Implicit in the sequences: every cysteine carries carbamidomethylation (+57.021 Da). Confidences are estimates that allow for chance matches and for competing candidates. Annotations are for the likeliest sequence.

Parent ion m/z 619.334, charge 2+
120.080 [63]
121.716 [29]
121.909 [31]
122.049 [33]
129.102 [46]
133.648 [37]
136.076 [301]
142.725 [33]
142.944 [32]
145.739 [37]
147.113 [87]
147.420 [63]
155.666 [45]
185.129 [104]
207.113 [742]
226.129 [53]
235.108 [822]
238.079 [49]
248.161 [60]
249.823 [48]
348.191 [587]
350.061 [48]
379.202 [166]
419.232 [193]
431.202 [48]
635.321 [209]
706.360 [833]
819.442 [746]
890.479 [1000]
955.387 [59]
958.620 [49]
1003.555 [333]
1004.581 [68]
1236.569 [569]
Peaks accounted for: 147.11 (y(1) +K), 248.16 (y(2) +T), 379.20 (y(3) +M), 635.32 (y(5) +QQ), 706.36 (y(6) +A), 819.44 (y(7) +I), 890.48 (y(8) +A), 1003.56 (y(9) +L), 235.11 (b(2) +AY), 348.19 (b(3) +L), 419.23 (b(4) +A), 129.10 (y(1)-H2O), 207.11 (a(2)), 185.13 (internal LA), 136.08 (imm. Y)
Sequence: AYLAIAQQMTK (99%)
Intensity explained: 82%; Cleavages seen: 8 of 10; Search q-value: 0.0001; Source protein: xanthine dehydrogenase (LOC113497732, A0A7E5VYN6); Organism: Trichoplusia ni; Residues whose order the peaks leave open: A1-Y2

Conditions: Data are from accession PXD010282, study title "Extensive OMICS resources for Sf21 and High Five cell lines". Organisms in this study: Spodoptera frugiperda and Trichoplusia ni. Experimental condition: strain: High Five; material: cells; extract: tryptic peptides, high pH reversed-phase prefractionated; method: MaxQuant Andromeda peak list, HCD FTMS. Enzyme: trypsin. Fragments with a clear isotope pattern were recalculated as singly charged ions.